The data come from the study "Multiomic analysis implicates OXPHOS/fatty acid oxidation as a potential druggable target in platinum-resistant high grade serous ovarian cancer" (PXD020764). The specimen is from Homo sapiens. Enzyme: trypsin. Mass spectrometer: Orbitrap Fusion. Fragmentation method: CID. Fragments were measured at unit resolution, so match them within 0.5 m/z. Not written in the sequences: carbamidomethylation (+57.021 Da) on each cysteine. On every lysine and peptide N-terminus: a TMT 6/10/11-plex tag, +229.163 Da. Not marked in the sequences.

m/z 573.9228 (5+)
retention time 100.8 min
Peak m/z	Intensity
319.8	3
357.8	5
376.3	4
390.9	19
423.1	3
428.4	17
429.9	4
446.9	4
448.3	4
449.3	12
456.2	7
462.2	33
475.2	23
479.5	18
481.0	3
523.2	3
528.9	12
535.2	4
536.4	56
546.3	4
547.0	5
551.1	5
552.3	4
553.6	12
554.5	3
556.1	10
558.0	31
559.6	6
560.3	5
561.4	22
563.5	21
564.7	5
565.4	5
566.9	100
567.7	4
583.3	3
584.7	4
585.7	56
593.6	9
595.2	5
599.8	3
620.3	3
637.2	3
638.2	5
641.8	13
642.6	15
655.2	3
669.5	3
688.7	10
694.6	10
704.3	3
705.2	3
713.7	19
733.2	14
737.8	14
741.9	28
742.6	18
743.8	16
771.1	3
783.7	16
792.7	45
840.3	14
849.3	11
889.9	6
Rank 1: KGDVVIVLTGWRPGSGFTNTM(ox)R
Certainty: 95%
Calculated mass: 2864.5737 Da
Mass error: +1.4 ppm
Explained intensity: 25%
Bonds covered: 8 of 21
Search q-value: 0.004
Protein match: Pyruvate kinase PKM (PKM, P14618)
Position in protein: 505-526
Observed mass: 2864.578 Da
Peak labels: {"b7(2+)": 585.7, "y14(2+)": 792.7, "y13(2+)": 741.9, "y12(2+)": 713.7, "b5(2+)": 479.5, "y14(3+)": 528.9, "y15(2+) or b20(3+)": 849.3, "b16(3+)": 694.6, "y5": 638.2, "y3": 423.1}